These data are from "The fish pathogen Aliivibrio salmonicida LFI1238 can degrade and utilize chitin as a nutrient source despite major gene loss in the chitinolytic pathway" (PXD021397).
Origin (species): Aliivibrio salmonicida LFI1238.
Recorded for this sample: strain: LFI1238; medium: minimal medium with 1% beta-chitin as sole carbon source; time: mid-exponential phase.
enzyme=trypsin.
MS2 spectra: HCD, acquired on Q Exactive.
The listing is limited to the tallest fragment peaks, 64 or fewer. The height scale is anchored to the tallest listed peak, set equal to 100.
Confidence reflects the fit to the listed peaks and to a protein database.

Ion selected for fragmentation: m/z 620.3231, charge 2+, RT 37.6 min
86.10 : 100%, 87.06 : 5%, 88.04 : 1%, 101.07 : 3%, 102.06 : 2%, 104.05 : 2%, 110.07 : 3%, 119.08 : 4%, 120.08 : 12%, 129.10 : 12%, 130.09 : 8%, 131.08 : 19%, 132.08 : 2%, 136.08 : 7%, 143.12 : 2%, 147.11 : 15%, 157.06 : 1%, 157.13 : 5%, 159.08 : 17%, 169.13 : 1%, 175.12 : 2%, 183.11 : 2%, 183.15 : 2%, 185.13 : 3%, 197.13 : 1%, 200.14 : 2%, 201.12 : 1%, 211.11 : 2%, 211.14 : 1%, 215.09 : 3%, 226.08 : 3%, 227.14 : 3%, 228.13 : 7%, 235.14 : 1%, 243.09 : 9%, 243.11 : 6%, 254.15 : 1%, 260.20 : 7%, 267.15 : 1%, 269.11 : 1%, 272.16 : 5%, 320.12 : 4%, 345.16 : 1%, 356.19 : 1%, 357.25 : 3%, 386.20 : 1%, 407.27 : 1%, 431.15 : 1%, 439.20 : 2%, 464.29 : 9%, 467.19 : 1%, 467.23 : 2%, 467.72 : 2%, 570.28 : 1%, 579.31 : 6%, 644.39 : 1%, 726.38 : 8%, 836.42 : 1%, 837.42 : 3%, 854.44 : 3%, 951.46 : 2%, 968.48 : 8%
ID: SAINQFDGFIK, probability 99%
Mods: none
Molecular formula: C57H86N14O17
Precursor error: +1.7 ppm
Share of listed intensity explained: 80%
Protein's organism: Aliivibrio salmonicida
Measured neutral mass: 1238.632 Da
Order not shown by the fragments: S1-A2
Explained peaks:
86.10: immonium L/I
87.06: immonium N
88.04: immonium D
101.07: immonium Q
120.08: immonium F
129.10: y1-H2O
130.09: y1-NH3
131.08: a2
147.11: y1
157.13: int. AI-CO
159.08: b2
185.13: int. AI
200.14: int. IN-CO
228.13: int. IN
243.11: int. NQ
254.15: b3-H2O
260.20: y2
272.16: b3
320.12: int. FDG
356.19: int. INQ
386.20: b4
407.27: y3
464.29: y4
467.19: int. FDGF
579.31: y5
726.38: y6
836.42: y7-H2O
837.42: y7-NH3
854.44: y7
951.46: y8-NH3
968.48: y8